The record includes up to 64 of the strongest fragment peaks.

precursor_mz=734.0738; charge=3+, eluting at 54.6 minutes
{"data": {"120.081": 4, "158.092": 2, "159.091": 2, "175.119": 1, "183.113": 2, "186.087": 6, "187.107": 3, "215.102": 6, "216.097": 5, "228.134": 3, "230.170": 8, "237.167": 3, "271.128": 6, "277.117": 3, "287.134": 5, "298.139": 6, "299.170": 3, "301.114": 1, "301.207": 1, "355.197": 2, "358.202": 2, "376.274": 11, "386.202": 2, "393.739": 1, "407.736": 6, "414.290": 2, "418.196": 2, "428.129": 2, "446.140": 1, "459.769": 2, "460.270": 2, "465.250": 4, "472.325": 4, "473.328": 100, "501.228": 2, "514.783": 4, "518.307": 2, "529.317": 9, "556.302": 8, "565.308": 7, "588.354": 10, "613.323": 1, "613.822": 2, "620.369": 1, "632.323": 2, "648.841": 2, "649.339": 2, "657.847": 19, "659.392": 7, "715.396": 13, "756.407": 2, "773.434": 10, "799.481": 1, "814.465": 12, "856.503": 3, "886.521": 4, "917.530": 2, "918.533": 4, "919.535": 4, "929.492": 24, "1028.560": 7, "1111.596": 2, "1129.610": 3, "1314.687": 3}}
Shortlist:
1. (+229.16)-ALDWVDVTNALNADPK(+229.16) (prob. 0.99)
Modifications: a TMT 6/10/11-plex tag on the N-terminus and a TMT 6/10/11-plex tag on K16 | Precursor mass error: +2.5 ppm | Backbone bonds with an ion: 14 of 15 | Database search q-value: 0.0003 | Source protein: Periplasmic [NiFe] hydrogenase large subunit (DQK91_07035, A0A6P1ZIP9) | Precursor neutral mass: 2199.200 Da | Residues the ladder does not order: N9-A10
Assignments: {"internal NA-CO": 158.092, "immonium W": 159.091, "internal NA": 186.087, "internal VD-CO": 187.107, "internal VD": 215.102, "internal TN": 216.097, "internal LN": 228.134, "intact tag": 230.170, "y2 2+": 237.167, "internal TNA": 287.134, "internal NAL": 299.170, "internal NAD": 301.114, "b1": 301.207, "y1": 376.274, "internal VTNA": 386.202, "b2": 414.290, "y2": 473.328, "b3": 529.317, "y3": 588.354, "y4": 659.392, "b4": 715.396, "y5-NH3": 756.407, "y5": 773.434, "b5": 814.465, "y6": 886.521, "b6": 929.492, "b7": 1028.560, "b8-H2O": 1111.596, "b8": 1129.610, "b10": 1314.687}

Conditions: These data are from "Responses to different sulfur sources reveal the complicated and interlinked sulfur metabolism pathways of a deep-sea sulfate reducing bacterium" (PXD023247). The sample was sourced from Oceanidesulfovibrio marinus. Recorded for this sample: run type: fraction series; strain: CS1; material: cells. Proteolytic enzyme: trypsin. Spectra were recorded on Q Exactive Plus using HCD fragmentation.